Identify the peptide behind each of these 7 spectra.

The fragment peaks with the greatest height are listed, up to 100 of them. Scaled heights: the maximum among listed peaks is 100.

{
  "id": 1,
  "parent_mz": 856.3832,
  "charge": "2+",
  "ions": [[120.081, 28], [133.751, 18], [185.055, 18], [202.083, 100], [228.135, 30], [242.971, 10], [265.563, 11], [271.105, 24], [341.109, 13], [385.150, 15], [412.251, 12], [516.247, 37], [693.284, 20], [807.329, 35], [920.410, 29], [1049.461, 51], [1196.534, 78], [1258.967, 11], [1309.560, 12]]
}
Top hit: SNSNLFEINC[+71.0371]NEEK
Confidence in the match: 90%
Lower-ranked matches: none close
Ion assignments: 202.083 b2+; 1196.534 y9+; 1049.461 y8+; 516.247 b5+; 807.329 y6+; 228.135 internal-NL; 920.410 y7+; 120.081 imm F; 271.105 b3-H2O+; 693.284 y5+; 185.055 b2-NH3+; 385.150 b4-H2O+

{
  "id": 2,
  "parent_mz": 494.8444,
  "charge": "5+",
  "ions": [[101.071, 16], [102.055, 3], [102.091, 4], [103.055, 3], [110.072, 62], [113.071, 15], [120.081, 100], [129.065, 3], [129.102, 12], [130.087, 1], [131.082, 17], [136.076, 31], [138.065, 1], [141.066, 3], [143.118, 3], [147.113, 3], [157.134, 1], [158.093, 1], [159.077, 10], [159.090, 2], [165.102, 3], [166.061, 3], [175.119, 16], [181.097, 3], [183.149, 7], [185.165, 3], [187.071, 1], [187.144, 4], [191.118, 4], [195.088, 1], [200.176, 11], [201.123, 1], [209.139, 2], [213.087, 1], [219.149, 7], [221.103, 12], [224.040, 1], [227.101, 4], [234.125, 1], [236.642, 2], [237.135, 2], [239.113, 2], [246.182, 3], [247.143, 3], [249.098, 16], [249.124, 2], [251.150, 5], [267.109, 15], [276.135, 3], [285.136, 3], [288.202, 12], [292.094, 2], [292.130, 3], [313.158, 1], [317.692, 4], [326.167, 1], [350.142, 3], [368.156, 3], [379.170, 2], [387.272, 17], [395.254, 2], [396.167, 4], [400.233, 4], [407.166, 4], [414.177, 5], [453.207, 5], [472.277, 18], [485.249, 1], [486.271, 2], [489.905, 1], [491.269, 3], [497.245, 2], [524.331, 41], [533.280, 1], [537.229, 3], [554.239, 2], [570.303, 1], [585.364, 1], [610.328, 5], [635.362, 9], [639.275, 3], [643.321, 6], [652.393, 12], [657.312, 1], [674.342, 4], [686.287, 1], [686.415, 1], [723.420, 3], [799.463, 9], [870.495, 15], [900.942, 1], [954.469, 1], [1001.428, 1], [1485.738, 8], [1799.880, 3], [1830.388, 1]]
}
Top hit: GTEHFVSDLHGEYQAFQHVLR
Confidence in the match: 99%
Lower-ranked matches: none close
Ion assignments: 120.081 imm F; 110.072 imm H; 524.331 y4+; 136.076 imm Y; 387.272 y3+; 131.082 a2+; 249.098 internal-EH-H2O; 175.119 y1+; 101.071 imm Q; 267.109 internal-EH; 870.495 y7+; 288.202 y2+; 652.393 y5+; 159.077 b2+; 635.362 y5-NH3+; 799.463 y6+; 219.149 internal-FV-CO; 414.177 internal-EHF; 453.207 internal-SDLH; 251.150 internal-LH; 396.167 internal-EHF-H2O; 407.166 b4-H2O+; 674.342 y11++; 400.233 y6++; 247.143 internal-FV; 292.130 internal-YQ; 276.135 internal-FQ; 141.066 b2-H2O+; 1799.880 y15+; 491.269 y8-NH3++; 368.156 internal-TEH; 285.136 internal-HF; 102.055 imm E; 239.113 internal-EH-CO; 209.139 internal-HV-CO; 237.135 internal-HV; 554.239 b5-H2O+; 187.071 internal-GE; 533.280 y13+++; 195.088 internal-HG; 158.093 y1-NH3+

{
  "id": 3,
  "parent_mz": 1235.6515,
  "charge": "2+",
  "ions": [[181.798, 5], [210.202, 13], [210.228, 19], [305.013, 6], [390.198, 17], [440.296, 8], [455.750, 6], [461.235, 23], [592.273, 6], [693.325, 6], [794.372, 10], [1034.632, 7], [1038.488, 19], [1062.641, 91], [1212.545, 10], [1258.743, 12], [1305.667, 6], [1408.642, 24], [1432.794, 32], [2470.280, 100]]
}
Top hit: IGIRPGQQIVPVC[+71.0371]PFTTMANEK
Confidence in the match: 90%
Lower-ranked matches: none close
Ion assignments: 2470.280 p+; 1062.641 b10+; 1432.794 b13+; 1408.642 y12+; 461.235 y4+; 1038.488 y9+; 390.198 y3+; 1258.743 b12+; 794.372 y7+; 1212.545 y10+; 440.296 b4+; 693.325 y6+; 592.273 y5+

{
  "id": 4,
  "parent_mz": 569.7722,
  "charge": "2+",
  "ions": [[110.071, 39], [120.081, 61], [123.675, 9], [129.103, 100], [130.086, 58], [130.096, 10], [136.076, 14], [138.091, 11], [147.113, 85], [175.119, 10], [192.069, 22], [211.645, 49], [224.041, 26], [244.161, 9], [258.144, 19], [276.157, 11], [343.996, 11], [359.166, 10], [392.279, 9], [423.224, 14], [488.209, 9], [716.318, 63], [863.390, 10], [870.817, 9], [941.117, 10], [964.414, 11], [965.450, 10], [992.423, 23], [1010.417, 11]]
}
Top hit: RSDELDFEK
Confidence in the match: 99%
Lower-ranked matches: none close
Ion assignments: 129.103 y1-H2O+; 147.113 y1+; 716.318 b6+; 120.081 imm F; 130.086 y1-NH3+; 992.423 b8+; 258.144 y2-H2O+; 423.224 y3+; 276.157 y2+; 964.414 y8-H2O+; 359.166 b3+; 863.390 b7+; 488.209 b4+

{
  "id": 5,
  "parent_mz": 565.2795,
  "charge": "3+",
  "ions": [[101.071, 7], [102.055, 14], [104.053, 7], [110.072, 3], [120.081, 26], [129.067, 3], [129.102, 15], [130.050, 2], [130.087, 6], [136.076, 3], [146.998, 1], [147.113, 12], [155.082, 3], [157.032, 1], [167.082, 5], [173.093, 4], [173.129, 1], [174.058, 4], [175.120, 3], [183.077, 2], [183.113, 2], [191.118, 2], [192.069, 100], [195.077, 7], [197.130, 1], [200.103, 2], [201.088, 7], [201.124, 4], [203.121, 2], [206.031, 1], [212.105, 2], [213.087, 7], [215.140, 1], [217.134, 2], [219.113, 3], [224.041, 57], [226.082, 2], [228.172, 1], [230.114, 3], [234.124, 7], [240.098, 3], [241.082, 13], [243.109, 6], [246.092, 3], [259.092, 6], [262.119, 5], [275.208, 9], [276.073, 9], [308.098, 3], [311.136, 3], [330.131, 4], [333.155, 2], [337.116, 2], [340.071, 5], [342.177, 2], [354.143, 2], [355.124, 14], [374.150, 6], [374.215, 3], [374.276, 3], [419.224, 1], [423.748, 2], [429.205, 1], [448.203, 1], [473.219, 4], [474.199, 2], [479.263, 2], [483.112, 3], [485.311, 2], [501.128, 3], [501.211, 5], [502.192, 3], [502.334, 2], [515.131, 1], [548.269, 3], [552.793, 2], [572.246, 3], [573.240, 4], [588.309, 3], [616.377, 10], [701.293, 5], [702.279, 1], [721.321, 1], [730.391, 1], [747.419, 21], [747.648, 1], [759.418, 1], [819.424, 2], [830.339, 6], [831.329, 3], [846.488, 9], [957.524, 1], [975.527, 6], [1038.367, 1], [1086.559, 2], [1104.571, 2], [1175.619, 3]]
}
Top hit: QENFAEEVMNQVKK
Confidence in the match: 99%
Lower-ranked matches: none close
Ion assignments: 120.081 imm F; 747.419 y6+; 129.102 y1-H2O+; 355.124 b3-NH3+; 102.055 imm E; 241.082 b2-NH3+; 147.113 y1+; 616.377 y5+; 275.208 y2+; 846.488 y7+; 104.053 imm M; 101.071 a1+; 830.339 b7-H2O+; 975.527 y8+; 374.150 internal-MNQ; 130.087 y1-NH3+; 701.293 b6-H2O+; 501.211 b4-H2O+; 330.131 internal-AEE; 473.219 internal-VMNQ; 502.192 b4-NH3+; 572.246 b5-H2O+; 374.215 y6++; 588.309 y10++; 1175.619 y10+; 230.114 a2+; 240.098 b2-H2O+; 374.276 y3+; 1104.571 y9+; 474.199 internal-EVMN; 423.748 y7++; 1086.559 y9-H2O+; 333.155 internal-NFA; 485.311 y4-NH3+; 502.334 y4+; 342.177 internal-NQV; 479.263 y8-H2O++; 354.143 b3-H2O+; 552.793 y9++; 702.279 b6-NH3+; 730.391 y6-NH3+; 957.524 y8-H2O+

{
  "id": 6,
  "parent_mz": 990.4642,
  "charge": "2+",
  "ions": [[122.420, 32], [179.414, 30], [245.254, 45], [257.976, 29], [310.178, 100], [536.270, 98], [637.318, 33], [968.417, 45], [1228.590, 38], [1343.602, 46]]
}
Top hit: AQEEADRVLTDDTPEYK
Confidence in the match: 90%
Lower-ranked matches: none close
Ion assignments: 310.178 y2+; 536.270 y4+; 1343.602 b12+; 968.417 y8+; 1228.590 b11+; 637.318 y5+

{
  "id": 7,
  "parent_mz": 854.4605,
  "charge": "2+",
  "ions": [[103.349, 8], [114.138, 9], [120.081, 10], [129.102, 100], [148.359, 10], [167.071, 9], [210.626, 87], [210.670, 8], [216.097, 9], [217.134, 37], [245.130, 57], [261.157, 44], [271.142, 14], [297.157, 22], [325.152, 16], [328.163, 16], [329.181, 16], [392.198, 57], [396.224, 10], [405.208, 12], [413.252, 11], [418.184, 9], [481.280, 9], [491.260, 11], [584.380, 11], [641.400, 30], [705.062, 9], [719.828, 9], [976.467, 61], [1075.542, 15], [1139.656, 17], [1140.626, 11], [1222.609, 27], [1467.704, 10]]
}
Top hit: KIPFFVGGSADLAGSNK
Confidence in the match: 90%
Lower-ranked matches: none close
Ion assignments: 129.102 y1-H2O+; 976.467 y11+; 392.198 internal-PFF; 261.157 y2+; 1222.609 y13+; 329.181 internal-LAGS; 1075.542 y12+; 405.208 y4+; 120.081 imm F; 216.097 internal-GSA

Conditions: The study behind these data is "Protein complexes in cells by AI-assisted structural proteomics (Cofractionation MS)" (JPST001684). Taxon: Bacillus subtilis subsp. subtilis str. 168. Enzymatic digestion was performed using trypsin. Instrument of acquisition: Q Exactive.